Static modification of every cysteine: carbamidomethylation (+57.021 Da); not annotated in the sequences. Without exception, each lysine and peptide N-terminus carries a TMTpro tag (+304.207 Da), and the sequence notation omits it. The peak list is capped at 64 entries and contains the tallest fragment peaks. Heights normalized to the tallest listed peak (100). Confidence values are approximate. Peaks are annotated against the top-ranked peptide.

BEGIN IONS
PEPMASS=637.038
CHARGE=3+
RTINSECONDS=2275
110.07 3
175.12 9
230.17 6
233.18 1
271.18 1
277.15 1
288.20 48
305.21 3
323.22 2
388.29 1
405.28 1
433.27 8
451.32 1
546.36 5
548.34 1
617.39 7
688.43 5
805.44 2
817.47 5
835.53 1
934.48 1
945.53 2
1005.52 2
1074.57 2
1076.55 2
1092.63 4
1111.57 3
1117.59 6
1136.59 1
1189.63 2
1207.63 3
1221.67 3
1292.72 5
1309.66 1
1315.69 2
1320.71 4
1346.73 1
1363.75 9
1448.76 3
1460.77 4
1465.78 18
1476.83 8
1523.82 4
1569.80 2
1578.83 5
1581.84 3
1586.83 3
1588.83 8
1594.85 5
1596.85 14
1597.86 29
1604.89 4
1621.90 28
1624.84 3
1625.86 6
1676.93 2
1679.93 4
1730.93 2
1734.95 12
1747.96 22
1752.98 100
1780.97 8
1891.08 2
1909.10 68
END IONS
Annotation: 175.12 is y1; 271.18 is y2-17; 288.20 is y2; 305.21 is intact tag; 405.28 is a1; 433.27 is b1; 546.36 is b2; 617.39 is b3; 688.43 is b4; 805.44 is internal QEKD; 817.47 is b5; 835.53 is y4; 945.53 is b6; 1074.57 is b7; 1092.63 is y6; 1221.67 is y7; 1292.72 is y8; 1346.73 is y9-17; 1363.75 is y9; 1476.83 is y10; 1604.89 is b9-17; 1621.90 is b9; 1909.10 is parent
Ranked matches:
#1 QLAAEQEKDIR | 99%
Modified residues: only the fixed ones
Chemical formula: C70[13C]14H143N19[15N]4O26
Theoretical neutral mass: 1908.0926 Da
Cleavages seen: 9 of 10
Protein match: Electron transfer flavoprotein-ubiquinone oxidoreductase, mitochondrial (Etfdh, Q6UPE1)
Position in protein: 88-98
Measured neutral mass: 1908.092 Da
Order not shown by the fragments: K8-D9

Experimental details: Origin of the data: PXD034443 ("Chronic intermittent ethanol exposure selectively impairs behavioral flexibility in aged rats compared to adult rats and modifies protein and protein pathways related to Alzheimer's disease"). The specimen is from Rattus norvegicus. enzyme=trypsin. MS instrument: Q Exactive HF.